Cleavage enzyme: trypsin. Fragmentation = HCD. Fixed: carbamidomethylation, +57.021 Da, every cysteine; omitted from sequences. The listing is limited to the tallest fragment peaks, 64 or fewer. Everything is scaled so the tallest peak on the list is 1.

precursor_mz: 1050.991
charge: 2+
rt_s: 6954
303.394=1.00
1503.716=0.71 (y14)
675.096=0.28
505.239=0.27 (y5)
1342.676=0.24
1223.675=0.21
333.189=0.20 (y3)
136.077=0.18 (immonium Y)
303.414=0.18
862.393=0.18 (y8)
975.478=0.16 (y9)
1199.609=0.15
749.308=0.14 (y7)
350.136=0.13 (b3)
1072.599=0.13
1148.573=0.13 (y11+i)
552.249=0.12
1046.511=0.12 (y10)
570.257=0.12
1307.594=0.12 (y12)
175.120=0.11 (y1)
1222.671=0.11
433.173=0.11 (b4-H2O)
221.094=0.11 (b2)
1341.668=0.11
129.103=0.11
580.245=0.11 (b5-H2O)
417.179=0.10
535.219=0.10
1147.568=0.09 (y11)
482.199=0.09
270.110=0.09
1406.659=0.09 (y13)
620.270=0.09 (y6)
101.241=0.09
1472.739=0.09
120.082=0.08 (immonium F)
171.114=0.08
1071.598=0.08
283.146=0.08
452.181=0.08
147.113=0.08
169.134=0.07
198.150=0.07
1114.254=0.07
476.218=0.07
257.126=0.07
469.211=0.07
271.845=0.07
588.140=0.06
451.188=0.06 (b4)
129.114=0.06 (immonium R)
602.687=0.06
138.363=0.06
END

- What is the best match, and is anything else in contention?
  YGETFPVCTAIIEDGDASR (0.99)

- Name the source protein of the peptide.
  Tryptophan--tRNA ligase, mitochondrial (TrpRS-m, Q9VVL8), residues 244 to 262.

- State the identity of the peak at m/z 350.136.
  The identity of the m/z 350.136 peak is b3: the first 3 residues (YGE), charge 1+.

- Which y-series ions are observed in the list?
  y1, y3, y5, y6, y7, y8, y9, y10, y11, y12, y13 and y14.

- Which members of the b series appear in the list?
  b2, b3 and b4.